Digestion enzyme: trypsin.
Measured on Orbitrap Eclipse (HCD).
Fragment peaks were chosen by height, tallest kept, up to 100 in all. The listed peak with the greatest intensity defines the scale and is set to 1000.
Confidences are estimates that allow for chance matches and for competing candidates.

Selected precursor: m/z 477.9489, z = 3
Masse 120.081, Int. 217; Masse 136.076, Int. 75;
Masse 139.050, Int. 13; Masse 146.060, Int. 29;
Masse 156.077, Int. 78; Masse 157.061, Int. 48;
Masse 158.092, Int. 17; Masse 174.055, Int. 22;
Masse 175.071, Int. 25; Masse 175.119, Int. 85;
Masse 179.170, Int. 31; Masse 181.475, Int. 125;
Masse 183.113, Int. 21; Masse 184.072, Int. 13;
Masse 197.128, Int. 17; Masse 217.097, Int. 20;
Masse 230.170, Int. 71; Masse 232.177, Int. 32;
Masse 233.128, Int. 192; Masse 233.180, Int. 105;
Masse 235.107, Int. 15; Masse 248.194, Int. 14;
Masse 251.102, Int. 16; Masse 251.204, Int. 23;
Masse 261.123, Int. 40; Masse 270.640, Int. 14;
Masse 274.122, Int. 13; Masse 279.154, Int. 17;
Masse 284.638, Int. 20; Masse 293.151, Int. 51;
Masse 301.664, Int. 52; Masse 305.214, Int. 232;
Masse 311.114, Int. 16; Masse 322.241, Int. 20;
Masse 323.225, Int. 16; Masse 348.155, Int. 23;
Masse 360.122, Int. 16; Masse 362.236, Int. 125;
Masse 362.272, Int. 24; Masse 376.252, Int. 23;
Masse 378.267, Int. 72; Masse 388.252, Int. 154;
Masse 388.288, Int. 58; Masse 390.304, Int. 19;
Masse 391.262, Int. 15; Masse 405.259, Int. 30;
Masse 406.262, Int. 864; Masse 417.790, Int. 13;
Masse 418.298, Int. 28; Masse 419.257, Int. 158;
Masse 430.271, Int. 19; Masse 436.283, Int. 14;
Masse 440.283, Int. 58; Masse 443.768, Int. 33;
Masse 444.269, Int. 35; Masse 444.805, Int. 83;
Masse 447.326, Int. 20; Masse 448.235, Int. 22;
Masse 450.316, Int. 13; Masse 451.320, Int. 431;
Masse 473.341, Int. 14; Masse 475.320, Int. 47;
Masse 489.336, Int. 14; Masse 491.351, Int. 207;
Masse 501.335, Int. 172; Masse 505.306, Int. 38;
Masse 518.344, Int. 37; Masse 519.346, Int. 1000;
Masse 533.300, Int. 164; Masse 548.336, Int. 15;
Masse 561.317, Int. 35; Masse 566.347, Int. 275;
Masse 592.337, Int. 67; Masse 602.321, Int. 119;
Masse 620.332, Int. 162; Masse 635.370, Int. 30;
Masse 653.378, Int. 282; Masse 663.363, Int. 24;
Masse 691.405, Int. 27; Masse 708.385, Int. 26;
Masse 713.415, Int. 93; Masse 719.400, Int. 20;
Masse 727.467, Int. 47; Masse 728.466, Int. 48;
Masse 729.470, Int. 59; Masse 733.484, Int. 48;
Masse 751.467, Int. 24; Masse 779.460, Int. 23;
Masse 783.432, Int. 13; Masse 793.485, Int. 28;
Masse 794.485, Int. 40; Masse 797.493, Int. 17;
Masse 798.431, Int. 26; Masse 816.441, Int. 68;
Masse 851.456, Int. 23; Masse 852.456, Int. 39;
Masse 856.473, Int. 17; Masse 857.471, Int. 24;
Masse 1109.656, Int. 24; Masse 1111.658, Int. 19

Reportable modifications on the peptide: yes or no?
Yes. Modification(s): a TMTpro tag on the N-terminus and a TMTpro tag on K7.

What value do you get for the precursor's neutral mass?
The m/z less the proton mass (1.00728), all multiplied by 3, is 1430.825 Da.

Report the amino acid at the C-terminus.
Lysine (K)

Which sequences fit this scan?
(+304.21)-TIPYSDK(+304.21) 99%

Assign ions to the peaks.
451.320,y1
566.347,y2
653.378,y3
816.441,y4
406.262,b1
519.346,b2
779.460,b4
548.336,y2-H2O
635.370,y3-H2O
798.431,y4-H2O
501.335,b2-H2O
378.267,a1
491.351,a2
751.467,a4
233.128,internal PY-CO
251.102,internal YS
261.123,internal PY
348.155,internal PYS
136.076,Imm-Y
305.214,whole tag

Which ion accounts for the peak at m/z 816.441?
The ion observed at m/z 816.441 is y4. It represents the last 4 residues (YSDK), charge 1+.

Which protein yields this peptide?
MICOS complex subunit MIC60 (IMMT, Q16891, Homo sapiens), residues 78 to 84; the same sequence is also encoded elsewhere (other genes: 1).